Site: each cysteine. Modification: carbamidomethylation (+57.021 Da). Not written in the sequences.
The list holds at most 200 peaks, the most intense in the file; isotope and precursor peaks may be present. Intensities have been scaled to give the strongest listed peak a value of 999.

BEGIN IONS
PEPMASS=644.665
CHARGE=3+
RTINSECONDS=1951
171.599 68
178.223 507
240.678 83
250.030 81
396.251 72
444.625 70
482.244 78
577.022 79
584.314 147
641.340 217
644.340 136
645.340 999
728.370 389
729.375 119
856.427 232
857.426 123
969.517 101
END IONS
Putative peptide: QHQQQK(gg)ALQSGPPQSR (confidence 0.90)
Modifications: a diglycine remnant of ubiquitin on K6
Chemical formula: C79H130N30O27
Share of listed intensity explained: 40%
Protein match: Insulin-like growth factor 2 mRNA-binding protein 3 (IGF2BP3, O00425)
Location: 562-577
Neutral mass: 1930.973 Da
Stretches of unproven order: Q1-A7, P12-R16
Marked peaks: 584.31 y5, 641.34 y6, 728.37 y7, 856.43 y8, 969.52 y9, 482.24 b7++, 729.38 y7 iso1, 857.43 y8 iso1

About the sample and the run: Material from Homo sapiens was analysed. Conditions of this sample: strain: HEK293T; material: cells; genotype: mysterin RING finger mutant (H4014N) overexpression; extract: K-ε-GG ubiquitin remnant peptide enrichment. Proteolysis: trypsin. Instrument used: Orbitrap Fusion Lumos. Fragmentation used: HCD.